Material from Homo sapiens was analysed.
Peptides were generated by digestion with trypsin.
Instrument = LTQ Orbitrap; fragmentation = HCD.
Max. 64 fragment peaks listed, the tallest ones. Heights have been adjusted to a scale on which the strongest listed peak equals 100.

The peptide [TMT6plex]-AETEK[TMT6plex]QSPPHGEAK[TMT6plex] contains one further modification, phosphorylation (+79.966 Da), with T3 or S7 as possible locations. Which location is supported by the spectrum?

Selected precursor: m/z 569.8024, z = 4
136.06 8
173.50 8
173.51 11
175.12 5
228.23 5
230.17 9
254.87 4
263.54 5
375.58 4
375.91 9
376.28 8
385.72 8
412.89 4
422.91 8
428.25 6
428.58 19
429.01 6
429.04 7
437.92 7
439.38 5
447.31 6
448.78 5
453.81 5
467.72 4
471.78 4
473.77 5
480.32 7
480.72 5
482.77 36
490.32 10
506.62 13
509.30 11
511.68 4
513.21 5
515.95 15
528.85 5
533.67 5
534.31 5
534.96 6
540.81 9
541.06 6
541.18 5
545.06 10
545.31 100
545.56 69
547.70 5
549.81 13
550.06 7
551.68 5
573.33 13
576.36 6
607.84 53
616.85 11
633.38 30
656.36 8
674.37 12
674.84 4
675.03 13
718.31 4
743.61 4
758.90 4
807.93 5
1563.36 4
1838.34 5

b5^2 at 509.30 and b6^2 at 573.33 can be explained by S7 but not by T3. The modified residue is S7: [TMT6plex]-AETEK[TMT6plex]QS[Phospho]PPHGEAK[TMT6plex].

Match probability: 99%
Explained peaks:
mz,ion
230.17,intact tag
376.28,y1
385.72,y5^2
447.31,y2
473.77,y7-18^2
482.77,y7^2
509.30,b5^2
545.31,prec-98^4
545.56,prec-98^4 M+1
573.33,b6^2
576.36,y3
607.84,b7-98^2
633.38,y4
656.36,b8-98^2